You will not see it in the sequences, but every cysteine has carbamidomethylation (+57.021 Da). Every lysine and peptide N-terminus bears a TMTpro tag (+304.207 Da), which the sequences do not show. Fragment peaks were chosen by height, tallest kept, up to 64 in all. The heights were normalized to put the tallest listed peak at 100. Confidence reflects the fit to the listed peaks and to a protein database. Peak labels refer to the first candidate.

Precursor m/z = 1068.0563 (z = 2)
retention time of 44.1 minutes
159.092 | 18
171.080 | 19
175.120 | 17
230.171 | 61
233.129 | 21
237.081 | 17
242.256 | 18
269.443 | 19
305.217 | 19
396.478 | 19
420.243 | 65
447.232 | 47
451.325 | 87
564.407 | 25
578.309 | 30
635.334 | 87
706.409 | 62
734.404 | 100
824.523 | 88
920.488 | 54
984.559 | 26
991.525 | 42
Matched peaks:
159.09: imm. W
305.22: cleaved tag
420.24: b1
451.33: y1
564.41: y2
578.31: b3
635.33: b4
706.41: a5
734.40: b5
824.52: y4
920.49: b6
984.56: y5
991.53: b7
Peptide: DSAGVWACCPYLK, 99%
PTMs: only the fixed ones
Elemental formula: C83[13C]14H149N19[15N]4O26S2
Monoisotopic mass: 2134.0837 Da
Error: +6.7 ppm
Share of listed intensity explained: 75%
Cleavages seen: 10 of 12
Species: Mus musculus
Observed mass: 2134.098 Da
Order taken from the database: S2-A3, P10-Y11

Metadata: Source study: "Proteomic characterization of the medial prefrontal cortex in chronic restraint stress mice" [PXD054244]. Origin (species): Mus musculus. Medial prefrontal cortex lysed in SDS buffer with protease inhibitors, reduced with DTT, alkylated with iodoacetamide, acetone precipitated, digested, TMT labelled; LC-MS/MS on Orbitrap Fusion Lumos. Recorded for this sample: material: medial prefrontal cortex. Protein digestion was performed with trypsin. Acquisition was done on Orbitrap Fusion Lumos.